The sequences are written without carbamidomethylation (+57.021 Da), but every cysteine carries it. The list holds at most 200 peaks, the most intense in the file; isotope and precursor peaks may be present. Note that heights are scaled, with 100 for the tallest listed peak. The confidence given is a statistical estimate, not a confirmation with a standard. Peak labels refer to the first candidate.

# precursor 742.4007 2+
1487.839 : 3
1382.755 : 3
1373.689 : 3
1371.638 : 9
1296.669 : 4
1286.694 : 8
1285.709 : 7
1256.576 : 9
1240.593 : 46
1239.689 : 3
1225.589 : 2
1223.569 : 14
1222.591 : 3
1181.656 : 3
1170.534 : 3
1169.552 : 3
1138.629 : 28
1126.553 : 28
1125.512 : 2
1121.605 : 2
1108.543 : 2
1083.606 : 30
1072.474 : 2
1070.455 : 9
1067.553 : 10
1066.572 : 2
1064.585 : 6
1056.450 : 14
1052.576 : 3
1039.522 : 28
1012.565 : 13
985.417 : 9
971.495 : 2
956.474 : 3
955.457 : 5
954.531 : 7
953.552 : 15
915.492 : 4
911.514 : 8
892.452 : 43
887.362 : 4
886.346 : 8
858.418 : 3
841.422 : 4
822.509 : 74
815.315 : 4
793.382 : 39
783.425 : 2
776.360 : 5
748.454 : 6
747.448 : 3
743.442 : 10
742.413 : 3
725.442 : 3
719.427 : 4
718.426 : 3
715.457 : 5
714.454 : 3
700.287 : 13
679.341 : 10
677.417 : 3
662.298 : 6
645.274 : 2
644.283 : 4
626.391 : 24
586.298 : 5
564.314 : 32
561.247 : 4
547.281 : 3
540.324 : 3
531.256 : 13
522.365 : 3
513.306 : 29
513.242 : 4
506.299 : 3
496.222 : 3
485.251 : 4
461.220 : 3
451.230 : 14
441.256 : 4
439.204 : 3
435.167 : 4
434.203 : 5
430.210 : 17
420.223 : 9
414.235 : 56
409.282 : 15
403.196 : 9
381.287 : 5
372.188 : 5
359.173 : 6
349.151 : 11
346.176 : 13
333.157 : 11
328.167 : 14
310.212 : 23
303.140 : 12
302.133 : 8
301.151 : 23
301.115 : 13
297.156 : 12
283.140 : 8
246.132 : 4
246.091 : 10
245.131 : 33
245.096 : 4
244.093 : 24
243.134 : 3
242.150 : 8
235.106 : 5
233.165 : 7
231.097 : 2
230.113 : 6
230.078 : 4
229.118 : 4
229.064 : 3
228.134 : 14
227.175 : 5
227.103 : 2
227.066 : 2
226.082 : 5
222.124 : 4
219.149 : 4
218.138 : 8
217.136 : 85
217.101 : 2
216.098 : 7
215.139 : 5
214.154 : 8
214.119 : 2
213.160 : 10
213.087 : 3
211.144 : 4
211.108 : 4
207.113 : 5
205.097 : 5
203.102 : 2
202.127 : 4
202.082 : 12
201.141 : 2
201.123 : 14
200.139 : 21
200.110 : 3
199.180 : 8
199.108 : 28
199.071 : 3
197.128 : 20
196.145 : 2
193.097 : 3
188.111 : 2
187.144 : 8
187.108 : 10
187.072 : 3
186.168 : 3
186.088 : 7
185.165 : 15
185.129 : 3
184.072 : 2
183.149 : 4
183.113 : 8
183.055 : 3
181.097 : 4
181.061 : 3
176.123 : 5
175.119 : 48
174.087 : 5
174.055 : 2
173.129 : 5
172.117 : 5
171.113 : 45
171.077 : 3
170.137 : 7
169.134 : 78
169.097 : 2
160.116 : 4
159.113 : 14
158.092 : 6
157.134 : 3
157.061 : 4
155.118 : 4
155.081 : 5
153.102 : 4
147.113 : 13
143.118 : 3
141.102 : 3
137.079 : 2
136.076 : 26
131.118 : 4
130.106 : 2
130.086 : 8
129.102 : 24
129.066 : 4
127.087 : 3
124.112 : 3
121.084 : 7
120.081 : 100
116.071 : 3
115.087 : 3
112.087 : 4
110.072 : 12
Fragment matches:
120.081,imm. F
822.509,y8+
414.235,y4+
171.113,a2+
513.306,y5+
1138.629,y11+
199.108,b2+
626.391,y6+
129.102,y1-H2O+
301.151,y3+
310.212,int. PVL
430.210,int. PFGQ
953.552,y9+
409.282,int. PVLV
328.167,b3-H2O+
147.113,y1+
346.176,b3+
531.256,b5+
333.157,int. FGQ
187.108,y2-NH3+
403.196,b4+
283.140,y3-H2O+
130.086,y1-NH3+
121.084,imm. F isotope
1285.709,y12+
662.298,b6+
1064.585,y10-NH3+
172.117,a2+ isotope
513.242,b5-H2O+
644.283,b6-H2O+
441.256,int. MPVL
561.247,int. PFGQM
181.097,b2-H2O+
200.110,b2+ isotope
1382.755,y13+
858.418,b8+
522.365,int. PVLVI
971.495,b9+
188.111,y2-NH3+ isotope
130.106,y1-H2O+ isotope
645.274,b6-NH3+
1121.605,y11-NH3+
Best hit: TPFGQMPVLVID(-18.01)GK
Chance of being right: 90%
Modified residues: dehydration on D12 | Error: -2.4 ppm | Matched intensity: 33% | Backbone bonds with an ion: 11 of 13 | Observed mass: 1482.787 Da

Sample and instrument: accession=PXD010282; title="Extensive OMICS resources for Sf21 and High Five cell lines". Organisms in this study: Spodoptera frugiperda and Trichoplusia ni. Sample details: strain: Sf21; material: cells; extract: tryptic peptides, high pH reversed-phase prefractionated; method: MaxQuant Andromeda peak list, HCD FTMS. Protease: trypsin. Processing: isotope clusters collapsed and converted to charge 1; other peaks left as measured.